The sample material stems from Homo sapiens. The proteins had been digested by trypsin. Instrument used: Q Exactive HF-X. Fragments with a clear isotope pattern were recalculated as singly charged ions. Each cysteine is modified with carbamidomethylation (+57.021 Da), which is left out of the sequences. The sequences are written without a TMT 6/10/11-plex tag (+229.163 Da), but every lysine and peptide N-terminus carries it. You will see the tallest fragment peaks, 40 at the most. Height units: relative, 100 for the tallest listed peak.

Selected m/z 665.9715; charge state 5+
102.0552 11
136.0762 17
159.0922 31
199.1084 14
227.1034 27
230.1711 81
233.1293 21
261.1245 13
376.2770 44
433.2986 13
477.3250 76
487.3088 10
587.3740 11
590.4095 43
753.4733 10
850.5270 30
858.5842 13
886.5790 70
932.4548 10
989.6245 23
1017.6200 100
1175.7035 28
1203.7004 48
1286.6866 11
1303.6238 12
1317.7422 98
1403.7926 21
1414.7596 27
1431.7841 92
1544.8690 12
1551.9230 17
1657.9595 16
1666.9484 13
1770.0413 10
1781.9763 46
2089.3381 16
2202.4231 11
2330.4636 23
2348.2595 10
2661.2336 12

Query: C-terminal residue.
Lysine (K).

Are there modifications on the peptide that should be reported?
Reportable modification: yes; deamidation on N10.

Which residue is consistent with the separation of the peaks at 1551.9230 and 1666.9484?
The match is aspartate (D): gap 115.0254, residue mass 115.0269.

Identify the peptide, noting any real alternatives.
KLGEMWNNLN(deam)DSEKQPYITK, probability 0.95

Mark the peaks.
y1 +K at 376.28 | y2 +T at 477.33 | y3 +I at 590.41 | y4 +Y at 753.47 | y5 +P at 850.53 | y9 at 1551.92 | y10 +D at 1666.95 | y11 +N(deam) at 1781.98 | b4 at 886.58 | b5 +M at 1017.62 | b6 +W at 1203.70 | b7 +N at 1317.74 | b8 +N at 1431.78 | b9 +L at 1544.87 | b14 at 2348.26 | b8-NH3 at 1414.76 | a4 at 858.58 | a5 at 989.62 | a6 at 1175.70 | a8 at 1403.79 | int. PY-CO at 233.13 | int. PY at 261.12 | int. EK at 487.31 | imm E at 102.06 | imm Y at 136.08 | imm W at 159.09 | intact tag at 230.17